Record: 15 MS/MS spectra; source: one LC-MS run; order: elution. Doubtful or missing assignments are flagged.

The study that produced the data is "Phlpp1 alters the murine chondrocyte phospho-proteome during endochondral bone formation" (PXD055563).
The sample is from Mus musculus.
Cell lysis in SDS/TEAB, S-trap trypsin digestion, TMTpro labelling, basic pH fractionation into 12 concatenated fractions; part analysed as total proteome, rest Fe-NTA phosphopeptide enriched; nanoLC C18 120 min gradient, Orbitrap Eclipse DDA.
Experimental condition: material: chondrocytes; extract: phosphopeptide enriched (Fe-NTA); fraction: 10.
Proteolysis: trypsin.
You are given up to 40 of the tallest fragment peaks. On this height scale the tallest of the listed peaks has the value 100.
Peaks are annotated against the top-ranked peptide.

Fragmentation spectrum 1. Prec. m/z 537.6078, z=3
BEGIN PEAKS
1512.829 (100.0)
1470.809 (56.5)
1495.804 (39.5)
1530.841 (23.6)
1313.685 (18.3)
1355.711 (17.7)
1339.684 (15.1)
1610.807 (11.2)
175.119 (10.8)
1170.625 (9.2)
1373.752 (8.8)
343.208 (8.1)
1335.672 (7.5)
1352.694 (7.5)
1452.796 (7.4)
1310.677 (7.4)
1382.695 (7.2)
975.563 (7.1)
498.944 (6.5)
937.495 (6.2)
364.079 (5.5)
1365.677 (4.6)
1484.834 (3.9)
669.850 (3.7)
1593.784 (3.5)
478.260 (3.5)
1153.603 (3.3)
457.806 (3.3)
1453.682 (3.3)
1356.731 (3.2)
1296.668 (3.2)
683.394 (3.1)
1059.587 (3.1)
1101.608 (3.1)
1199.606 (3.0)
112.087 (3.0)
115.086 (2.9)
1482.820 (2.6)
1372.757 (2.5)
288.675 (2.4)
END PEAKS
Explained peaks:
- y1+, 175.12
- y3+, 343.21
- y6+, 683.39
- b2++, 288.68
- y10-H3PO4+, 937.50
- b9-H3PO4+, 1170.63
- prec+, 1610.81
- Imm-R-NH3, 112.09
Peptide: (tmtpro)-RDGGAS(ph)PRSPAR
Probability: 55%
Not ruled out: (tmtpro)-RDGGASPRS(ph)PAR (prob. 35%)
Precursor neutral mass: 1609.802 Da

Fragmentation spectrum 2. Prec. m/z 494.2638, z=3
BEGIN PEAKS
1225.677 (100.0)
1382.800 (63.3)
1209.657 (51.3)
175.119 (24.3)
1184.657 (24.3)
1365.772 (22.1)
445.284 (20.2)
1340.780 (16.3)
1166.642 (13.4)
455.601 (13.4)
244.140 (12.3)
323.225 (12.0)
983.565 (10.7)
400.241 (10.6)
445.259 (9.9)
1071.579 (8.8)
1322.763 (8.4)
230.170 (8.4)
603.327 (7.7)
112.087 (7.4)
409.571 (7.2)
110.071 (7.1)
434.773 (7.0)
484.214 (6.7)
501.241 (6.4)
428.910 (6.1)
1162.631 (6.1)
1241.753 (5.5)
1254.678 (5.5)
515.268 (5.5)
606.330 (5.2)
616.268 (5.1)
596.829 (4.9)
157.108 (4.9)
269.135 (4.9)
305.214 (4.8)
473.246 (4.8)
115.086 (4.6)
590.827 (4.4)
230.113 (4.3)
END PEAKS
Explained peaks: none
Peptide: not identified
Precursor neutral mass: 1479.770 Da

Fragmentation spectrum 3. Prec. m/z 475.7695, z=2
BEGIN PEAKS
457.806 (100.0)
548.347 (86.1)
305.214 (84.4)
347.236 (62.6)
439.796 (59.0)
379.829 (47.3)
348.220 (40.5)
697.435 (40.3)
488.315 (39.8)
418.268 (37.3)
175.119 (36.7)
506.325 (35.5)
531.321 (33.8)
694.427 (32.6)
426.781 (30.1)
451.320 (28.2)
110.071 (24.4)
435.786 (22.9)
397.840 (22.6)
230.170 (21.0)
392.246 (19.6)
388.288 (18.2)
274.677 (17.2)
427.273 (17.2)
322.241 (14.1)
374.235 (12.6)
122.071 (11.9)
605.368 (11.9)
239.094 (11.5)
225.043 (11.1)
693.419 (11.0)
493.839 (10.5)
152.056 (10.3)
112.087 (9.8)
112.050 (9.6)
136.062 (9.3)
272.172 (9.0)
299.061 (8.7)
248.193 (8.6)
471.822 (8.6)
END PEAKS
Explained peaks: none
Peptide: none found
Precursor neutral mass: 949.524 Da

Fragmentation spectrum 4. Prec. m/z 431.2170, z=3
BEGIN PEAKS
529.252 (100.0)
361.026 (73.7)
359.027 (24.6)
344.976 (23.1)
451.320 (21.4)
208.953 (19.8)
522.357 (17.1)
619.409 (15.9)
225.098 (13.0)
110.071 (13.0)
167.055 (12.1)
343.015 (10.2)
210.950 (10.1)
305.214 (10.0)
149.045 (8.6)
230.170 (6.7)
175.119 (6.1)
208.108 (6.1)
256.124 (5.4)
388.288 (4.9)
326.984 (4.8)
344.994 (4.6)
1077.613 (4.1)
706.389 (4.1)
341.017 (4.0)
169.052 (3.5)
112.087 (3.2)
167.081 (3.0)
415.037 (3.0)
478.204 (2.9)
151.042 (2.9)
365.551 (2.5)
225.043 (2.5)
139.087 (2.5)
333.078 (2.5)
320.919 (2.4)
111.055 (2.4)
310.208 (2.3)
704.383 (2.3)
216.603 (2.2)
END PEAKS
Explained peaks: none
Peptide: unidentified
Precursor neutral mass: 1290.629 Da

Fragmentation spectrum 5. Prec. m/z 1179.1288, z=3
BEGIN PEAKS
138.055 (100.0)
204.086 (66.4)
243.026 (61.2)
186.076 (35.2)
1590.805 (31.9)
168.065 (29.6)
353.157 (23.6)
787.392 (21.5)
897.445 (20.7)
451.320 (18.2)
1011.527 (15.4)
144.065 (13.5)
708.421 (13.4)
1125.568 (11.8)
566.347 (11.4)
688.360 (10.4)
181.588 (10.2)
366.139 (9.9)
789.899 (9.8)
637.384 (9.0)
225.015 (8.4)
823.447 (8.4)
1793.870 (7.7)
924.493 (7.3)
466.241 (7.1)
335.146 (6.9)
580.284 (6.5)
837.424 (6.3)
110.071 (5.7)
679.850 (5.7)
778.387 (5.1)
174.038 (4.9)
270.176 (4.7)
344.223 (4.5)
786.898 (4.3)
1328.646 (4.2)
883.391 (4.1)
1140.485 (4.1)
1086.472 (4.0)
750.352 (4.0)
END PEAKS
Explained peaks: none
Peptide: no confident match
Precursor neutral mass: 3534.365 Da

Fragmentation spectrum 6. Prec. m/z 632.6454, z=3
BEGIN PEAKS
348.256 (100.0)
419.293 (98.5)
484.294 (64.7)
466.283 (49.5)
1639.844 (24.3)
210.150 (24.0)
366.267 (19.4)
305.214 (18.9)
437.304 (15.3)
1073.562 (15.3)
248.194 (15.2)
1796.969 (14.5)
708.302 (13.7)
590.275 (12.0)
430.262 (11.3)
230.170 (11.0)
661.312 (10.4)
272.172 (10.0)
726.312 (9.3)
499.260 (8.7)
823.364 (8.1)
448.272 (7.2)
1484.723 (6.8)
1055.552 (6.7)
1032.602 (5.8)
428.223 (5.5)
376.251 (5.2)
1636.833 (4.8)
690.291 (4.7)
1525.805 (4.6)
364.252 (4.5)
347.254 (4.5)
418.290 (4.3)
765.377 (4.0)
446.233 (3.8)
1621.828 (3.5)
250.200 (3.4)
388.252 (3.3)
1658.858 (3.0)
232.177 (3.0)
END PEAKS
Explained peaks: none
Peptide: unidentified
Precursor neutral mass: 1894.914 Da

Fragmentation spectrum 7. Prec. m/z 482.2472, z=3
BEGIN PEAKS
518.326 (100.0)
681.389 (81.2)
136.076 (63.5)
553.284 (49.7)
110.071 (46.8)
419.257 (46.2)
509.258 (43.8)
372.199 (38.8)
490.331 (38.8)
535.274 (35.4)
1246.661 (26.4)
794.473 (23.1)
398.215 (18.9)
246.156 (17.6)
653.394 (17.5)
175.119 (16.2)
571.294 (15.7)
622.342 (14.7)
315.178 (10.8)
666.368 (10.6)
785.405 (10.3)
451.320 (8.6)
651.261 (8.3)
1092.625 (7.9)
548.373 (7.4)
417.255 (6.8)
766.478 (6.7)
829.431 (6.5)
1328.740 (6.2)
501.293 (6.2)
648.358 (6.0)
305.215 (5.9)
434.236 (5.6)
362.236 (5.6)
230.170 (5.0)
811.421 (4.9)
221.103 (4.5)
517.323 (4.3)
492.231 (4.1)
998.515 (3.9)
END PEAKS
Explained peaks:
- y1+, 175.12
- y2+, 246.16
- y5+, 651.26
- b1+, 362.24
- b2+, 419.26
- b3+, 518.33
- b4+, 681.39
- b5+, 794.47
- y3-H3PO4+, 315.18
- y5-H3PO4+, 553.28
- y6-H3PO4+, 666.37
- y7-H3PO4+, 829.43
- a3+, 490.33
- a4+, 653.39
- a5+, 766.48
- Imm-H, 110.07
- Imm-Y, 136.08
- whole tag, 305.22
Peptide: (tmtpro)-GGVYLHTS(ph)AR
Probability: 90%
Not ruled out: (tmtpro)-GGVYLHT(ph)SAR (prob. 5%)
Share of listed intensity explained: 66%
Precursor neutral mass: 1443.720 Da

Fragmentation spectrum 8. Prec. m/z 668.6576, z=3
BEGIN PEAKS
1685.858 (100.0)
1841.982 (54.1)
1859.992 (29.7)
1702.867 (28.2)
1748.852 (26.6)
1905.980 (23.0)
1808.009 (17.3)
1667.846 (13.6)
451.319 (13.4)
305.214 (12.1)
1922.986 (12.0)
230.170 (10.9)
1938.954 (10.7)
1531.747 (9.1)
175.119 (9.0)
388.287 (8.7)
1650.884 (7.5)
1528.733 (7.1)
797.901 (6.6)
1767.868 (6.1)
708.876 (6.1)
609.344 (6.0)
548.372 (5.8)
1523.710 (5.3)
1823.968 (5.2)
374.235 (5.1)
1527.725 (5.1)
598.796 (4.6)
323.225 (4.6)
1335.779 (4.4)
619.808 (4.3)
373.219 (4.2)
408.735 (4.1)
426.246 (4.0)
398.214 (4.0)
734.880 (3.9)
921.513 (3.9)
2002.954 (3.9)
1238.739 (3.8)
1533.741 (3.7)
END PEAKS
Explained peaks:
- y1+, 175.12
- y4-CH4SO+, 426.25
- b7-H3PO4++, 708.88
- whole tag, 305.21
Peptide: (tmtpro)-S(ph)FSC(cam)SEK(tmtpro)PM(ox)AR
Probability: 35%
Not ruled out: (tmtpro)-SFSC(cam)S(ph)EK(tmtpro)PM(ox)AR (prob. 10%); (tmtpro)-SFS(ph)C(cam)SEK(tmtpro)PM(ox)AR (prob. 10%)
Precursor neutral mass: 2002.951 Da

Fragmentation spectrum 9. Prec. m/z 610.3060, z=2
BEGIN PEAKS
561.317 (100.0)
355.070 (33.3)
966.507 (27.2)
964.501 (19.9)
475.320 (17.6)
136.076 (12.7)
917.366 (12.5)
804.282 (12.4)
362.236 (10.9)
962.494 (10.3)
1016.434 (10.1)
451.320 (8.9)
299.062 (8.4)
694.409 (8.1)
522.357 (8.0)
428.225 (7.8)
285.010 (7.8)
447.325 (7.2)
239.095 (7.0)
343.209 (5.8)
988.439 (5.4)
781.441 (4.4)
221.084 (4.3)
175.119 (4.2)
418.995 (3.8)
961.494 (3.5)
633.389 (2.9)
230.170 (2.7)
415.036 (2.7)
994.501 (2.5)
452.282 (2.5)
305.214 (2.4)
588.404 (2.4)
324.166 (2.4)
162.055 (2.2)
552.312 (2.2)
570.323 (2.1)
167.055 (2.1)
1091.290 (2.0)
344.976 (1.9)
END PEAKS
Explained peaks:
- y1+, 175.12
- b1+, 452.28
- b3+, 694.41
- b4+, 781.44
- y4-H3PO4+, 428.23
- prec-H3PO4++, 561.32
- whole tag, 305.21
Peptide: (tmtpro)-FLESPS(ph)R
Probability: 90%
Not ruled out: (tmtpro)-FLES(ph)PSR (prob. 5%)
Share of listed intensity explained: 33%
Precursor neutral mass: 1218.597 Da

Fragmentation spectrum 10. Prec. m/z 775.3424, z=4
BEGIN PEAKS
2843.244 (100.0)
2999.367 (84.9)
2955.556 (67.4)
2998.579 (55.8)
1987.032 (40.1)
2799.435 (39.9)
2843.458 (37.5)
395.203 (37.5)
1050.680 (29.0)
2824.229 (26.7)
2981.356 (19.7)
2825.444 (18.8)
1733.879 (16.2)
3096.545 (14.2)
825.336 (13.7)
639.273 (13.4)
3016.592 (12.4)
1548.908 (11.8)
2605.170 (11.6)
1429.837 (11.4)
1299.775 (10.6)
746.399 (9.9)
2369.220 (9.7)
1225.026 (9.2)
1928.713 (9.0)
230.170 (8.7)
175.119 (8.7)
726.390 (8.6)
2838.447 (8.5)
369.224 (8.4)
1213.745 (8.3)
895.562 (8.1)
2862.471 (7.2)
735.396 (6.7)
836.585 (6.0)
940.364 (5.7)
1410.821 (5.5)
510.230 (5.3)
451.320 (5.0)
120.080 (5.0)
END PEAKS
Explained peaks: none
Peptide: not identified
Precursor neutral mass: 3097.340 Da

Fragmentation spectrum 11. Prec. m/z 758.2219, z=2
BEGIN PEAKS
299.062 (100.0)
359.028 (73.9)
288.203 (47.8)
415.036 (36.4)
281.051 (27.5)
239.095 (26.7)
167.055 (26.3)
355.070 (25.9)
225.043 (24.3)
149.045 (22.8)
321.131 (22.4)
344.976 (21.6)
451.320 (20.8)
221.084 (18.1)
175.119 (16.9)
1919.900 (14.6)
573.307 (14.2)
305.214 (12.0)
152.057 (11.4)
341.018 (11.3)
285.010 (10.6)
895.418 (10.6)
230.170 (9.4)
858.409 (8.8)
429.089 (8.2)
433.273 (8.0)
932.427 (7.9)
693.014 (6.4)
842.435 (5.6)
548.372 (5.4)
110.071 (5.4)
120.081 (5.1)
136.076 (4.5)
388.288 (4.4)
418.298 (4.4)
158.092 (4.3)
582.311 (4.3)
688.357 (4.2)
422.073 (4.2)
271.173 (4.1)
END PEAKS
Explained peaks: none
Peptide: no reliable match
Precursor neutral mass: 1514.429 Da

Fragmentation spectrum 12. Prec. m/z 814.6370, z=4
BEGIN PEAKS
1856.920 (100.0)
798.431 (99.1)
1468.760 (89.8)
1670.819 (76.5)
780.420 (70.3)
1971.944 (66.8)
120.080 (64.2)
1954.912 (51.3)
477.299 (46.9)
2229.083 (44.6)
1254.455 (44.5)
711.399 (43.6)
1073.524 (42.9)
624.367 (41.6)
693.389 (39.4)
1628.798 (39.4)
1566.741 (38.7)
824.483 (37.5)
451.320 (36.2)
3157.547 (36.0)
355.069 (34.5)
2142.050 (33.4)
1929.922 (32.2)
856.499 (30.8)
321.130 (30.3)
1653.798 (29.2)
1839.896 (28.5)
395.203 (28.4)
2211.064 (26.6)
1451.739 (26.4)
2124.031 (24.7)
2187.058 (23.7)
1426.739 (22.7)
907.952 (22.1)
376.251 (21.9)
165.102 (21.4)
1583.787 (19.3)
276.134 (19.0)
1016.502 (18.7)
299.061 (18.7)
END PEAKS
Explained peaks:
- y7+, 856.50
- y14+, 1566.74
- y18+, 1954.91
- b1+, 376.25
- b2+, 477.30
- b3+, 624.37
- b4+, 711.40
- b5+, 798.43
- b7+, 1016.50
- b8+, 1073.52
- y14-H3PO4+, 1468.76
- y15-H3PO4+, 1583.79
- y16-H3PO4+, 1670.82
- y18-H3PO4+, 1856.92
- y19-H3PO4+, 1971.94
- y21-H3PO4+, 2142.05
- y22-H3PO4+, 2229.08
- b4-H2O+, 693.39
- b5-H2O+, 780.42
- Imm-F, 120.08
Peptide: (tmtpro)-ATFSSMSGLDSVSDSGEGRGS(ph)PLREVSR
Probability: 70%
Not ruled out: (tmtpro)-ATFSSMSGLDSVSDS(ph)GEGRGSPLREVSR (prob. 20%)
Precursor neutral mass: 3254.519 Da

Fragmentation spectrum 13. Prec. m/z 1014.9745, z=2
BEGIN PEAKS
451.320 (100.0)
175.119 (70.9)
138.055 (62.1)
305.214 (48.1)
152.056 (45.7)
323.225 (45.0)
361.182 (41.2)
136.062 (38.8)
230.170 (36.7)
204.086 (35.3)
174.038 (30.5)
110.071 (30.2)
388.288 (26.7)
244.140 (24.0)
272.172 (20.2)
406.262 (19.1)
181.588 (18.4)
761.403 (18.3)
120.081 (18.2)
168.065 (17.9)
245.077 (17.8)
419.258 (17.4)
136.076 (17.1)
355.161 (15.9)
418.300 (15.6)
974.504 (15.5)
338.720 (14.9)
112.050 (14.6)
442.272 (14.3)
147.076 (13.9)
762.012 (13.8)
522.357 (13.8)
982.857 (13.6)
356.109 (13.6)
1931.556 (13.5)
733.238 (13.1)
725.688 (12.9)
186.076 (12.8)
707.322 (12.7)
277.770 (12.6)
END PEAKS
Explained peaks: none
Peptide: no reliable match
Precursor neutral mass: 2027.934 Da

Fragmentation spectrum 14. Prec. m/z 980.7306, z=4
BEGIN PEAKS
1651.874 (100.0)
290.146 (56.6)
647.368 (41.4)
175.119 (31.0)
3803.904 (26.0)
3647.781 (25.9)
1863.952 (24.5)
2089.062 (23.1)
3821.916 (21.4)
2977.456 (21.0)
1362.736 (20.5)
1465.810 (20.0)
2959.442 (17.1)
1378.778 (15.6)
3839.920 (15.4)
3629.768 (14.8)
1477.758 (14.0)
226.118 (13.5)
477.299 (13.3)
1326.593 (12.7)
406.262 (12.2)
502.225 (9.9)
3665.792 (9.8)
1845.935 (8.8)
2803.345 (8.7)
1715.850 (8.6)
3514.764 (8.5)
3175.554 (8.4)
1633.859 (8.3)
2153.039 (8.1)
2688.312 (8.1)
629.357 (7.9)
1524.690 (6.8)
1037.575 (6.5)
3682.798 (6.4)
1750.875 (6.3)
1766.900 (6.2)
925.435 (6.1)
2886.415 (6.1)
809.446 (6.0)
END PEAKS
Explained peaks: none
Peptide: no peptide assigned
Precursor neutral mass: 3918.893 Da

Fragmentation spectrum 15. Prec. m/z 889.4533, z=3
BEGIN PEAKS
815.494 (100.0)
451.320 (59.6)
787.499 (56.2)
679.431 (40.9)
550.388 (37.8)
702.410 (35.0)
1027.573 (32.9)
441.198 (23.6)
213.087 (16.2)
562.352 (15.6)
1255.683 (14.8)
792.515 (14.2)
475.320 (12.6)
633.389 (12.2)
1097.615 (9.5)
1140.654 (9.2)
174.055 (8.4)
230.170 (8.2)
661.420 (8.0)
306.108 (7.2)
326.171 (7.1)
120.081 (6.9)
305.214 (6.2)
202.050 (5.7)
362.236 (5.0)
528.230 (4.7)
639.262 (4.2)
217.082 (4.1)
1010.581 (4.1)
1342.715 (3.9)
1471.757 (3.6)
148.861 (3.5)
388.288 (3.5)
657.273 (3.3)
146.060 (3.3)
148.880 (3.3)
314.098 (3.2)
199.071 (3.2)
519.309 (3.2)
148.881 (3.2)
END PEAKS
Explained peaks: none
Peptide: no confident match
Precursor neutral mass: 2665.338 Da